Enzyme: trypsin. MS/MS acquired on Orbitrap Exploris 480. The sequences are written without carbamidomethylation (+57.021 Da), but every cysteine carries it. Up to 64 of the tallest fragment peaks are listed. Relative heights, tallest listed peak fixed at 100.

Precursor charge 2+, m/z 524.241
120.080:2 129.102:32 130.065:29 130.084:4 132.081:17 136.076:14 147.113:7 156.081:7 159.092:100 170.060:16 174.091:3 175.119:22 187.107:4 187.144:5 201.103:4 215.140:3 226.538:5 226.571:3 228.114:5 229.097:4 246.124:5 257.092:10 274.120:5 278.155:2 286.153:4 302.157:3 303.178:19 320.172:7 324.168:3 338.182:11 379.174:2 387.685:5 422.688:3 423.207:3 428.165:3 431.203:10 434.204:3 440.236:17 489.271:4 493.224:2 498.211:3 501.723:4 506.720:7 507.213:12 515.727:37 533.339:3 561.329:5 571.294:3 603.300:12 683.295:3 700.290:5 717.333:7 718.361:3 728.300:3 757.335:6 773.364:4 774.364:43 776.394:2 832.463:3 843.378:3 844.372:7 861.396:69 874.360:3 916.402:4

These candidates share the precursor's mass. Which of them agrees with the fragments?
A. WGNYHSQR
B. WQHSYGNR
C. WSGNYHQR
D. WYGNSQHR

Option C. Ion matches (b and y): 4 for A, 3 for B, 10 for C and 4 for D.

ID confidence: almost certain
Fragment assignments:
159.092 → immonium W
861.396 → y(7)
774.364 → y(6)
515.727 → precursor-NH3^2+
175.119 → y(1)
303.178 → y(2)
440.236 → y(3)
136.076 → immonium Y
603.300 → y(4)
431.203 → y(7)^2+
844.372 → y(7)-NH3
757.335 → y(6)-NH3
246.124 → a(2)
387.685 → y(6)^2+
274.120 → b(2)
286.153 → y(2)-NH3
302.157 → y(4)^2+
843.378 → y(7)-H2O
422.688 → y(7)-NH3^2+
423.207 → y(3)-NH3
379.174 → y(6)-NH3^2+